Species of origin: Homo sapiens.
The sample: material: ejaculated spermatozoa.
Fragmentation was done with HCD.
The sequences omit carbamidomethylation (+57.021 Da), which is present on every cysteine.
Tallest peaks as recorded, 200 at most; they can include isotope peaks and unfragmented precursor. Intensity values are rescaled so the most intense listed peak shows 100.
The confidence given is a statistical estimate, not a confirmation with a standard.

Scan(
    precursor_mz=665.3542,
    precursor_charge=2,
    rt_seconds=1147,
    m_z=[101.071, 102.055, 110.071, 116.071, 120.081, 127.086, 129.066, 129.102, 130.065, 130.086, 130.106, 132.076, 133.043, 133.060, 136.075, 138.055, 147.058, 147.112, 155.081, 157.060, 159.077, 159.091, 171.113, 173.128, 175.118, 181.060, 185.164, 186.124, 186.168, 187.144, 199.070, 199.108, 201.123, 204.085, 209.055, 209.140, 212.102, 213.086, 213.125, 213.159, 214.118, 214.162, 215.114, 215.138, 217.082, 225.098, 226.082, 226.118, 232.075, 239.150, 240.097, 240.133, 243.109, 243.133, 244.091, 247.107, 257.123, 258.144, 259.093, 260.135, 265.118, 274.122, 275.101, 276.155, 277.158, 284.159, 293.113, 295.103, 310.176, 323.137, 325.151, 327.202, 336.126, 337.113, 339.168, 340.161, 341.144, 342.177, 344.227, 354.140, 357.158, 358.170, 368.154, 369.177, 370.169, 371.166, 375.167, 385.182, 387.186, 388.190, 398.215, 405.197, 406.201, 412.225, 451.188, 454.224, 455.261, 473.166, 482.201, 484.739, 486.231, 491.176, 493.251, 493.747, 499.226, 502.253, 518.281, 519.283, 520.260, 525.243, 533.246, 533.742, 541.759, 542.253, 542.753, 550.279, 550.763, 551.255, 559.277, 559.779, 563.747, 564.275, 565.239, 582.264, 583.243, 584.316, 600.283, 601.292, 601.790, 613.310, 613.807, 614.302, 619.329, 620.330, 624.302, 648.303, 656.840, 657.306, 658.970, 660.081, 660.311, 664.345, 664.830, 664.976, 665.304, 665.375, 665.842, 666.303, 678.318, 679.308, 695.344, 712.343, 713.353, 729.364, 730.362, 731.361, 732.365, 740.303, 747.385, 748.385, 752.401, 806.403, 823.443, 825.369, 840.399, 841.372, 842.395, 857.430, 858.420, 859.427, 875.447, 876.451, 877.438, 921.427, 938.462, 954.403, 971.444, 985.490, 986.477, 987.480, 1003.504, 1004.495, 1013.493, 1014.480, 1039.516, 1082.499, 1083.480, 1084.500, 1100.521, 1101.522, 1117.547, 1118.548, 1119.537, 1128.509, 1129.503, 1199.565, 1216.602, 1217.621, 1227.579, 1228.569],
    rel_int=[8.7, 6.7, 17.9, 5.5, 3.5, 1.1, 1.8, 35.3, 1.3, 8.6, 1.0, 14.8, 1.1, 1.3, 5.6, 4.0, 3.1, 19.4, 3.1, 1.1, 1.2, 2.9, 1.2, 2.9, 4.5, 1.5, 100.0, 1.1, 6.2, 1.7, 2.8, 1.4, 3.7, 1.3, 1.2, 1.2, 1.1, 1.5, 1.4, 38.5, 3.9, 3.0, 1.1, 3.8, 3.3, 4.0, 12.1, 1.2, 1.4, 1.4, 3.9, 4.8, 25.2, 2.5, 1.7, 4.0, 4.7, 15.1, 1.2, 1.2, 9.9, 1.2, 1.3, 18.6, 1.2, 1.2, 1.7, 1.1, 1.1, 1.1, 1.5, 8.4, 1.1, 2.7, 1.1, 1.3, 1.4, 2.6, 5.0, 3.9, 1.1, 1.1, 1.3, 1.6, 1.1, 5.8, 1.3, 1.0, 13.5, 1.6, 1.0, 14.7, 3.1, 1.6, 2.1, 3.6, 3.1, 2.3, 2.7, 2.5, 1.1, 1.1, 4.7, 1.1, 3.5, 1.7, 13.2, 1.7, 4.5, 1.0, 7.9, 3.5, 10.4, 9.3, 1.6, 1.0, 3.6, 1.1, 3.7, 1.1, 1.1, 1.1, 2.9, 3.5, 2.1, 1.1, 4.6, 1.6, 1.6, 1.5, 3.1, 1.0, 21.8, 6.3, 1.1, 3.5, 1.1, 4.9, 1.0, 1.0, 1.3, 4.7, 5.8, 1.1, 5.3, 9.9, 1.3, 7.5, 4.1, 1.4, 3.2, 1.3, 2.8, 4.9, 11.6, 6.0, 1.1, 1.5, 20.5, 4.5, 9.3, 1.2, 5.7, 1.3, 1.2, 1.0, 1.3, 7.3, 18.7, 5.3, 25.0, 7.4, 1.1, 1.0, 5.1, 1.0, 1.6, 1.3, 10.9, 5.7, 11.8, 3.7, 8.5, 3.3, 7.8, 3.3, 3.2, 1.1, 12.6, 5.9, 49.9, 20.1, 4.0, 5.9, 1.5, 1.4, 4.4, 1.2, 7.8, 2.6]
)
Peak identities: 147.112 -> y1; 276.155 -> y2; 405.197 -> y3; 518.281 -> y4; 619.329 -> y5; 747.385 -> y6; 875.447 -> y7; 1003.504 -> y8; 502.253 -> y8++; 1117.547 -> y9; 559.277 -> y9++; 213.159 -> b2; 327.202 -> b3; 455.261 -> b4; 129.102 -> y1-H2O; 130.086 -> y1-NH3; 258.144 -> y2-H2O; 387.186 -> y3-H2O; 730.362 -> y6-NH3; 857.430 -> y7-H2O; 858.420 -> y7-NH3; 985.490 -> y8-H2O; 986.477 -> y8-NH3; 493.251 -> y8-H2O++; 1100.521 -> y9-NH3; 550.763 -> y9-NH3++; 310.176 -> b3-NH3; 185.164 -> a2; 656.840 -> parent-NH3++; 186.124 -> internal VN-CO; 187.144 -> internal TL-CO; 214.118 -> internal VN; 215.114 -> internal NQ-CO; 215.138 -> internal TL; 243.109 -> internal NQ; 243.133 -> internal LE; 257.123 -> internal QQ; 259.093 -> internal EE; 340.161 -> internal QQT-H2O; 342.177 -> internal VNQ; 358.170 -> internal QQT; 371.166 -> internal NQQ; 385.182 -> internal QQQ; 486.231 -> internal QQQT; 499.226 -> internal NQQQ; 101.071 -> Q immonium; 102.055 -> E immonium; 130.106 -> y1-H2O iso1; 186.168 -> a2 iso1; 214.162 -> b2 iso1; 277.158 -> y2 iso1; 388.190 -> y3-H2O iso1; 406.201 -> y3 iso1; 519.283 -> y4 iso1; 559.779 -> y9++ iso1; 620.330 -> y5 iso1; 731.361 -> y6-NH3 iso1; 732.365 -> y6-NH3 iso2; 748.385 -> y6 iso1; 859.427 -> y7-NH3 iso1; 876.451 -> y7 iso1; 987.480 -> y8-NH3 iso1; 1101.522 -> y9-NH3 iso1; 1118.548 -> y9 iso1
Rank 1: LVNQQQTLEEK 99%
Mods: none | Molecular formula: C56H96N16O21 | Theoretical neutral mass: 1328.6936 Da | Error: +0.2 ppm | Intensity explained: 61% | Bond coverage: 9 of 10 | Taxon: Homo sapiens | Observed mass: 1328.694 Da | Stretches of unproven order: L1-V2